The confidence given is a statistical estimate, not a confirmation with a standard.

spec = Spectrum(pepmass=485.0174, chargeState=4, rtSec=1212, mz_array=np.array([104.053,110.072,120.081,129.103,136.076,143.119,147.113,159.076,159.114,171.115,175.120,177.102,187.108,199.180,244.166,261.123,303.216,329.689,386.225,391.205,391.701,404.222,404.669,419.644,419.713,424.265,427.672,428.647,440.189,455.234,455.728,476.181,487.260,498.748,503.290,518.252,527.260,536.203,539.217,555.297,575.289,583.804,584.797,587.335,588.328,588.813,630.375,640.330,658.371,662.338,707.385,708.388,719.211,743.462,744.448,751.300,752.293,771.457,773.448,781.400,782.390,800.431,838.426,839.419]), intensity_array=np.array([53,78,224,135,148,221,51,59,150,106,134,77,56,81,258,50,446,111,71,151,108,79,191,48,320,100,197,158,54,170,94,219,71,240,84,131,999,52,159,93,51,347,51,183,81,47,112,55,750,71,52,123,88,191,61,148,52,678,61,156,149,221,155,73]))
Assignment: ARPVYALLGSAGPEHDKR
Assignment confidence: 99%
Also possible: none in contention
Molecular formula: C85H137N27O25; Intensity explained: 61%; Bonds covered: 12 of 17; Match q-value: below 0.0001; Protein: Ribonuclease 3 (rnc, A0A4P6HM65); Location: 185-202; Measured neutral mass: 1936.040 Da
Ion assignments:
* 175.12 = y1
* 303.22 = y2
* 555.30 = y4
* 781.40 = y6
* 391.21 = y6^2
* 838.43 = y7
* 419.71 = y7^2
* 455.23 = y8^2
* 498.75 = y9^2
* 527.26 = y10^2
* 583.80 = y11^2
* 424.27 = b4
* 587.34 = b5
* 658.37 = b6
* 329.69 = b6^2
* 771.46 = b7
* 386.23 = b7^2
* 518.25 = y10-H2O^2
* 575.29 = y11-NH3^2
* 630.38 = a6
* 743.46 = a7
* 143.12 = int(LG-CO)
* 159.08 = int(SA)
* 171.12 = int(LG)
* 110.07 = imm(H)
* 136.08 = imm(Y)

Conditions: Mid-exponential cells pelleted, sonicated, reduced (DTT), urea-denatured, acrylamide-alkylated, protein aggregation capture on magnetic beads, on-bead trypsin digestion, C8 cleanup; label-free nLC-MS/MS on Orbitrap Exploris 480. The enzyme used for digestion was trypsin. Precursors were fragmented using HCD; instrument: Orbitrap Exploris 480.